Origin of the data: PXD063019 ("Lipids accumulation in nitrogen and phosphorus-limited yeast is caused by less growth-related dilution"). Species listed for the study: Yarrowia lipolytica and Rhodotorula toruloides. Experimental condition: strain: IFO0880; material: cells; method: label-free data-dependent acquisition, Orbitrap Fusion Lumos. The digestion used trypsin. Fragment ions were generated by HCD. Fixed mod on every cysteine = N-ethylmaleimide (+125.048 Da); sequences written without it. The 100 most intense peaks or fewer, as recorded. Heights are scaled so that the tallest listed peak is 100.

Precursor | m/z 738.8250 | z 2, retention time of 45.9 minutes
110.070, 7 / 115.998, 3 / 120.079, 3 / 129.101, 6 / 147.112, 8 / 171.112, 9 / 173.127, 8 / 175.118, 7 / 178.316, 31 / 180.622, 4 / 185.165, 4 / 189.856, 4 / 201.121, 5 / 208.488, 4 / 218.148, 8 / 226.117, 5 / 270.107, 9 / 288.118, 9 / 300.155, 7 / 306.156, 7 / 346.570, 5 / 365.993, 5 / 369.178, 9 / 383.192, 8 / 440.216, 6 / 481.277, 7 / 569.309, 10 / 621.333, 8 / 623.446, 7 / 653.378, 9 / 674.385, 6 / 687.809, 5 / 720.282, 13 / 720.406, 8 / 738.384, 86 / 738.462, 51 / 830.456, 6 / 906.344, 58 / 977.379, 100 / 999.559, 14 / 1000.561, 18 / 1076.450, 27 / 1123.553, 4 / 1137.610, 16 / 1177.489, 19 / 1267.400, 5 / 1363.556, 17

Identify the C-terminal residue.
It is arginine (R).

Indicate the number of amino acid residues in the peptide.
13 residues.

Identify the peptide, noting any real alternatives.
IGETVAGEGCEMR (confidence 99%)

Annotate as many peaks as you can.
- 171.112: b2
- 173.127: TV-CO internal
- 175.118: y1
- 201.121: TV internal
- 270.107: GET-H2O internal
- 288.118: GET internal
- 300.155: b3
- 306.156: y2
- 383.192: b4-H2O
- 720.282: y5
- 906.344: y7
- 977.379: y8
- 1076.450: y9
- 1177.489: y10
- 1363.556: y12

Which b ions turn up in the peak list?
b2 and b3.

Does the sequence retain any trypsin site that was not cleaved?
No site was missed.

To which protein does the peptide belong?
Phosphoribosylamine--glycine ligase / phosphoribosylformylglycinamidine cyclo-ligase (Rt10032_c05g2294, A0A511KD26, Rhodotorula toruloides), residues 773 to 785; number of other genes with the same peptide: 1.

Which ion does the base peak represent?
The ion y8 gives the peak at m/z 977.379; it corresponds to the last 8 residues (AGEGCEMR), charge 1+.